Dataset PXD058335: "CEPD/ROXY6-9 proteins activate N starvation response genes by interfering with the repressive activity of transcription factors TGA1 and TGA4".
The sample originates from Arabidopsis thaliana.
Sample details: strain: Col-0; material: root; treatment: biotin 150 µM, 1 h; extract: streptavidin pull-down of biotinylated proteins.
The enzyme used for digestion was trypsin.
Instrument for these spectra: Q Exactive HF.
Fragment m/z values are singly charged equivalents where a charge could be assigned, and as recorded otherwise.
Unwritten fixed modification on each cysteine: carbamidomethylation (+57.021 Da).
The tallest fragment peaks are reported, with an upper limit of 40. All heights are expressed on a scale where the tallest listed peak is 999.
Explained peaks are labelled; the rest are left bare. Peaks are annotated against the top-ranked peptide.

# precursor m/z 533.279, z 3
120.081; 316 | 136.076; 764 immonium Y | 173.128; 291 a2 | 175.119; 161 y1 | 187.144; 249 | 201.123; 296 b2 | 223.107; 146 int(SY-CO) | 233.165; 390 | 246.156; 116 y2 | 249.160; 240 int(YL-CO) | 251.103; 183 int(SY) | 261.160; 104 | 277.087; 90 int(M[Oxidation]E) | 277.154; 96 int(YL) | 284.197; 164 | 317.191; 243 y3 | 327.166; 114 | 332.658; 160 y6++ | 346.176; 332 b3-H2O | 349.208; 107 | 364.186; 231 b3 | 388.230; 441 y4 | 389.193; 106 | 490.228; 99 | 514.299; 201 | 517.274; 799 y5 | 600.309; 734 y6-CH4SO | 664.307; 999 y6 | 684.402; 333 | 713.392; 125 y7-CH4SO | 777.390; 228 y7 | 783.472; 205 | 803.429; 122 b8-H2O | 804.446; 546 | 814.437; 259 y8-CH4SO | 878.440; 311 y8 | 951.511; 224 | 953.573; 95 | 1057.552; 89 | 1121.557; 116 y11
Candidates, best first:
* LSYLSGVTIM[Oxidation]EAAAR | 0.99
Formula: C69H116N18O23S
Share of listed intensity explained: 69%
Measured neutral mass: 1596.815 Da
Residues the ladder does not order: L1-S2, S5-V7